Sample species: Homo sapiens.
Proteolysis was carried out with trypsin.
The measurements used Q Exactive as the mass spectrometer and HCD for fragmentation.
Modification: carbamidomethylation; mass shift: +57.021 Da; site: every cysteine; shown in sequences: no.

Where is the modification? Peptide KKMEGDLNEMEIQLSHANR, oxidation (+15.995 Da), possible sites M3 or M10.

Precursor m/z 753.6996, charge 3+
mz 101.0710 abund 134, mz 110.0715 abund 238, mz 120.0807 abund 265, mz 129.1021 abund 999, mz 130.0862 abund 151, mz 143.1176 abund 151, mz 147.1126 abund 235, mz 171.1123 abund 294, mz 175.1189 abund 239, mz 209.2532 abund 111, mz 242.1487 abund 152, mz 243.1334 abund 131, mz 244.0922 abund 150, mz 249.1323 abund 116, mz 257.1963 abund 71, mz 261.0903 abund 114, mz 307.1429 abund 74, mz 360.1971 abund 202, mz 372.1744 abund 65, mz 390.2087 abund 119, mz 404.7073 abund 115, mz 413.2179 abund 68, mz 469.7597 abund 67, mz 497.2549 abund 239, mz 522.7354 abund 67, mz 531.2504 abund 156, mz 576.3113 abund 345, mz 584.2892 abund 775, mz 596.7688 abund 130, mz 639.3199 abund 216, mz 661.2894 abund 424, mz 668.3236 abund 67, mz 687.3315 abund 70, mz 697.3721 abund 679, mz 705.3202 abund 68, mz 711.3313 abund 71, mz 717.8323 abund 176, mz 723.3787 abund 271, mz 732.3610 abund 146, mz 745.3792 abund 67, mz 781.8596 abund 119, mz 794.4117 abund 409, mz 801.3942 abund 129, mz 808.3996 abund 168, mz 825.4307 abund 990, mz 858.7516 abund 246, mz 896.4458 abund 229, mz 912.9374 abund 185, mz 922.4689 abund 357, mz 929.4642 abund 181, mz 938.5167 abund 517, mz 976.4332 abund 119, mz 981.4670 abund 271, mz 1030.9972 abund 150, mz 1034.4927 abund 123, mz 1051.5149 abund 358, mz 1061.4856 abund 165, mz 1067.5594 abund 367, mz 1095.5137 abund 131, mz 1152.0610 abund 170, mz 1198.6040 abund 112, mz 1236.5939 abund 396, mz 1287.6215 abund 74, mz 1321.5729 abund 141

The modification must be on M3, not on M10, to fit b9(2+) at 531.2504, b9 at 1061.4856 and y10 at 1198.6040. M3 bears the modification, and the peptide is KKM(ox)EGDLNEMEIQLSHANR.

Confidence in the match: secure
Matched peaks: 175.1189 = y1, 360.1971 = y3, 497.2549 = y4, 249.1323 = y4(2+), 584.2892 = y5, 697.3721 = y6, 825.4307 = y7, 413.2179 = y7(2+), 938.5167 = y8, 469.7597 = y8(2+), 1067.5594 = y9, 1198.6040 = y10, 257.1963 = b2, 129.1021 = b2(2+), 705.3202 = b6, 1061.4856 = b9, 531.2504 = b9(2+), 596.7688 = b10(2+), 1321.5729 = b11, 661.2894 = b11(2+), 717.8323 = b12(2+), 781.8596 = b13(2+), 808.3996 = y7-NH3, 404.7073 = y7-NH3(2+), 522.7354 = b9-NH3(2+), 732.3610 = p-CH4SO(3+), 242.1487 = int(IQ), 243.1334 = int(EI), 244.0922 = int(NE), 261.0903 = int(EM), 101.0710 = immonium Q, 110.0715 = immonium H